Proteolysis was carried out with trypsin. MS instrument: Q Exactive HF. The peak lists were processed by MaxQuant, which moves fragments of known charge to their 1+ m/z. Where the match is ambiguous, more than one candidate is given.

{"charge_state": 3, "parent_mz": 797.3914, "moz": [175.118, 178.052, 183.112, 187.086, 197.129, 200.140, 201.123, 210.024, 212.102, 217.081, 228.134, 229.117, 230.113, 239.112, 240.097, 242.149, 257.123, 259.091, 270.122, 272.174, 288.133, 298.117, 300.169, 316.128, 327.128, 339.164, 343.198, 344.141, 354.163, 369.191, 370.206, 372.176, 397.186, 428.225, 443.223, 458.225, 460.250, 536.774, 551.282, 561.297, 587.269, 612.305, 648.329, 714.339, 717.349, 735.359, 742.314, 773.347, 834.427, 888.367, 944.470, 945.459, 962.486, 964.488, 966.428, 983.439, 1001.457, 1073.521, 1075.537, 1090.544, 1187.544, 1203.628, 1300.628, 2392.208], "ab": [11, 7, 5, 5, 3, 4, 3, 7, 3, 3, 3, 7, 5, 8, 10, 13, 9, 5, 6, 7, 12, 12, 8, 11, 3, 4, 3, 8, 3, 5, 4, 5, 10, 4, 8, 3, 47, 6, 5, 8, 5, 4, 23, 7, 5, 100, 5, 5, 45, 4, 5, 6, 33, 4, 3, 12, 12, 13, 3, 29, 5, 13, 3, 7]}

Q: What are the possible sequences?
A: EWVEDTQLWIQQVSSTPSTR
Match confidence: secure
Other candidates: nothing close

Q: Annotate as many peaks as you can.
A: 735.359 (y7+) | 460.250 (y4+) | 834.427 (y8+) | 962.486 (y9+) | 1090.544 (y10+) | 648.329 (y6+) | 1203.628 (y11+) | 242.149 (internal QL) | 1073.521 (y10-NH3+) | 298.117 (b2-H2O+) | 1001.457 (b8+) | 288.133 (a2+) | 983.439 (b8-H2O+) | 175.118 (y1+) | 316.128 (b2+) | 397.186 (b3-H2O+) | 257.123 (internal QQ) | 344.141 (internal VED) | 300.169 (internal LW) | 561.297 (y5+) | 443.223 (y4-NH3+) | 272.174 (internal LW-CO) | 229.117 (internal VE) | 536.774 (y10-H2O++) | 945.459 (y9-NH3+) | 230.113 (internal TQ) | 717.349 (y7-H2O+) | 944.470 (y9-H2O+) | 200.140 (internal QV-CO) | 370.206 (internal IQQ) | 888.367 (b7+) | 428.225 (internal QLW) | 228.134 (internal QV) | 343.198 (internal TQL) | 217.081 (internal DT) | 201.123 (internal VE-CO) | 458.225 (internal DTQL) | 212.102 (internal TQ-H2O)

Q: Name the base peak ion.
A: Peak at m/z 735.359, assigned y7+: the last 7 residues (SSTPSTR), charge 1+.

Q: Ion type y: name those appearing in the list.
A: y1, y4, y5, y6, y7, y8, y9, y10 and y11.

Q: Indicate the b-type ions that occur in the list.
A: b2, b7 and b8.